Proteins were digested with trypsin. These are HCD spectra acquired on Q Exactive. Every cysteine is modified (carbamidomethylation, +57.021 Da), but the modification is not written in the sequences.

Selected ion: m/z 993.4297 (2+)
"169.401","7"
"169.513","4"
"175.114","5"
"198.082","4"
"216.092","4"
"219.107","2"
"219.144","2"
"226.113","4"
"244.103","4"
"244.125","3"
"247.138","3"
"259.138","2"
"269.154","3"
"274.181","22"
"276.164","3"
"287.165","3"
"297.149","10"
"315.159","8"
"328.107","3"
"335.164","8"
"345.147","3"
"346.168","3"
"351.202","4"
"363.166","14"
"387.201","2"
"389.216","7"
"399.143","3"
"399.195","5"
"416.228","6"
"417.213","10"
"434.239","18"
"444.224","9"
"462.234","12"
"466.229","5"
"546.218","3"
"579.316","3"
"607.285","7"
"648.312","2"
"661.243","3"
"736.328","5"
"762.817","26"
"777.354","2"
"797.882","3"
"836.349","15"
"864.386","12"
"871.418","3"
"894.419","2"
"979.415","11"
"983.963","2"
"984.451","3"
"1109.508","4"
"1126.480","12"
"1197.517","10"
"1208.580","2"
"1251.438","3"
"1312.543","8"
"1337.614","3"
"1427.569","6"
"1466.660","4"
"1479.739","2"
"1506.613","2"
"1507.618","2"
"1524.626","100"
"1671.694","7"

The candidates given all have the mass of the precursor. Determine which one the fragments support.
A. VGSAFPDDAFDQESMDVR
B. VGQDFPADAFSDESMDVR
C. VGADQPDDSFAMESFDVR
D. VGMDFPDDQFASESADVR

A. Matched b and y ion counts: 14 for A, 3 for B, 1 for C and 2 for D.

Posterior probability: 0.99
Peak identities: 363.166 = int GSAF, 389.216 = y3, 434.239 = a5, 444.224 = b5-H2O, 462.234 = b5, 546.218 = int PDDAF, 607.285 = y5, 661.243 = int PDDAFD, 736.328 = y6, 762.817 = y13^2, 836.349 = y14^2, 864.386 = y7, 979.415 = y8, 1126.480 = y9, 1197.517 = y10, 1312.543 = y11, 1427.569 = y12, 1506.613 = y13-H2O, 1507.618 = y13-H2O M+1, 1524.626 = y13, 1671.694 = y14